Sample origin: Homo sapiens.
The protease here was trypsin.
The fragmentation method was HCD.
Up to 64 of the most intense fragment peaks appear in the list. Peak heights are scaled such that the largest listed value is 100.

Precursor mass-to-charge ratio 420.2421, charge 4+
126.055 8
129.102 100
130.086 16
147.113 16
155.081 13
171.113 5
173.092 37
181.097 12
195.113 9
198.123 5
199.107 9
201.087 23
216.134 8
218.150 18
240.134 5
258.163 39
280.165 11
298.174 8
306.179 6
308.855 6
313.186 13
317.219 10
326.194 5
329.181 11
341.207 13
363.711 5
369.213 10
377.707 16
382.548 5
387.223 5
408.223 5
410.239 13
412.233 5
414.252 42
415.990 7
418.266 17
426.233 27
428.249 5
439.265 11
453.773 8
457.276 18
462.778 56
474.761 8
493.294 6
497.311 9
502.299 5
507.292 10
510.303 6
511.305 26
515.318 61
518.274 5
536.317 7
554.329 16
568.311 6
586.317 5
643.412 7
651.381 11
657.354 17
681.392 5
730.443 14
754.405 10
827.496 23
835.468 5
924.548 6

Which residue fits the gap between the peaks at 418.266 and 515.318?
The interval measures 97.052 and matches proline (P), residue mass 97.053.

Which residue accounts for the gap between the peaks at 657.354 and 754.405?
The match is proline (P): gap 97.051, residue mass 97.053.

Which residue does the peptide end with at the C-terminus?
K (lysine).

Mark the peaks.
y1-H2O = 129.10; y5 = 515.32; y9++ = 462.78; y8++ = 414.25; y5++ = 258.16; a2 = 173.09; b8++ = 426.23; y10++ = 511.31; y8 = 827.50; b2 = 201.09; b4 = 457.28; y2 = 218.15; b6 = 657.35; y4 = 418.27; b7++ = 377.71; y1-NH3 = 130.09; y1 = 147.11; y7 = 730.44; internal-PPSK = 410.24; internal-PSK = 313.19; y10+++ = 341.21; internal-PT-H2O = 181.10; b3 = 329.18; b4-H2O = 439.27; internal-PTV-H2O = 280.17; internal-PTVA = 369.21; internal-PPPSK = 507.29; b7 = 754.41; y3 = 317.22; internal-PT = 199.11; internal-PP = 195.11; y5-H2O = 497.31; b9++ = 474.76; internal-SK = 216.13; internal-PTV = 298.17; y9-H2O++ = 453.77; y6 = 643.41; p-NH3++++ = 415.99; y14+++ = 493.29; y9+++ = 308.86; y9 = 924.55; b5-H2O = 510.30; b10++ = 518.27; internal-VA = 171.11; y10-H2O++ = 502.30; internal-SK-H2O = 198.12

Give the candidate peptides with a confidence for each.
  AEKKAEPPPSKPTVAK (prob. 99%)

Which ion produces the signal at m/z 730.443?
m/z 730.443 = y7; the last 7 residues (SKPTVAK), charge 1+.